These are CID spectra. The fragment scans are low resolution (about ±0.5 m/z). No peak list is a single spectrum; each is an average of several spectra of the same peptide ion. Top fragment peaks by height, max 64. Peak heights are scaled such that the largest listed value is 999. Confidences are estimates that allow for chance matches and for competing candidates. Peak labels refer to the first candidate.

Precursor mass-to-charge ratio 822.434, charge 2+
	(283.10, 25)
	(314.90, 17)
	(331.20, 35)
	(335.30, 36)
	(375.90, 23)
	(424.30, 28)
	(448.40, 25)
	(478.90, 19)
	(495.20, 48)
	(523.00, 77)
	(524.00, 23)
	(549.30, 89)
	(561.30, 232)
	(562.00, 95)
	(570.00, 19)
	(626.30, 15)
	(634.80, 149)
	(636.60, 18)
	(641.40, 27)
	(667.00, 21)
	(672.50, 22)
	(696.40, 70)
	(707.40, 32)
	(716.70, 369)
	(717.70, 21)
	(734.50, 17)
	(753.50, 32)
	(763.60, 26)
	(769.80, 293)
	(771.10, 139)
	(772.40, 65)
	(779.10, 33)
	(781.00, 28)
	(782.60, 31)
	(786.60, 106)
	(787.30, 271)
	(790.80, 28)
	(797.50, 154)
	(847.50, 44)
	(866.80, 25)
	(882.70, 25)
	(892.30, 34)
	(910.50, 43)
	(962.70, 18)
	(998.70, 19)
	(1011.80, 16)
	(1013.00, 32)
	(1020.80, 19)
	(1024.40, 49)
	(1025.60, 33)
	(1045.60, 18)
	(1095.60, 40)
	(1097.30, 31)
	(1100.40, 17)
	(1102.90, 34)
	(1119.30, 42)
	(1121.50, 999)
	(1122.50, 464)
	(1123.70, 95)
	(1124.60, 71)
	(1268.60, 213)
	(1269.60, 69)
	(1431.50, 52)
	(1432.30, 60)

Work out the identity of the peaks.
335.30 [y2]; 448.40 [y3]; 549.30 [y4]; 696.40 [y5]; 797.50 [y6]; 910.50 [y7]; 1024.40 [y8]; 1121.50 [y9]; 561.30 [y9++]; 1268.60 [y10]; 634.80 [y10++]; 716.70 [y11++]; 847.50 [b7]; 1095.60 [b9]; 495.20 [a4]; 1025.60 [y8 13C]; 1122.50 [y9 13C]; 1269.60 [y10 13C]

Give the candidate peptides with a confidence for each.
LVYFPNITFTLC(+57.02)R (firm, 99%)

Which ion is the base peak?
m/z 1121.50 = y9; the last 9 residues (PNITFTLCR), charge 1+.

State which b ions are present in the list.
b7 and b9.